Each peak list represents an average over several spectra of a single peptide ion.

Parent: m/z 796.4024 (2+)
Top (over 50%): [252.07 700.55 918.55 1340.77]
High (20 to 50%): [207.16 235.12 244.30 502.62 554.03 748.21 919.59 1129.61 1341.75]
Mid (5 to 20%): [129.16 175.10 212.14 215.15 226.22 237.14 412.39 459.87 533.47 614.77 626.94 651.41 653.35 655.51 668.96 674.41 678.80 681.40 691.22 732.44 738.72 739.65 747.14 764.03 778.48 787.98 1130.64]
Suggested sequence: HNPNPNPPAGPSPAPK 0.90
PTMs: none
Chemical formula: C70H106N22O21
Monoisotopic mass: 1590.7903 Da
Explained intensity: 52%
Order not shown by the fragments: H1-N2, P3-N4, P5-N6, P7-A9, G10-S12, P13-A14, P15-K16
Peak labels: 129.16: y1-H2O; 226.22: y2-H2O; 235.12: b2-NH3; 244.30: y2; 252.07: b2; 412.39: y4; 459.87: y10 2+; 653.35: y7; 674.41: b6; 918.55: y10; 919.59: y10 iso1; 1129.61: y12; 1130.64: y12 iso1; 1340.77: y14; 1341.75: y14 iso1

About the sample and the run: The sample was obtained from Zea mays. Fragmentation = HCD. Low-resolution MS/MS; allow 0.5 m/z on fragment masses.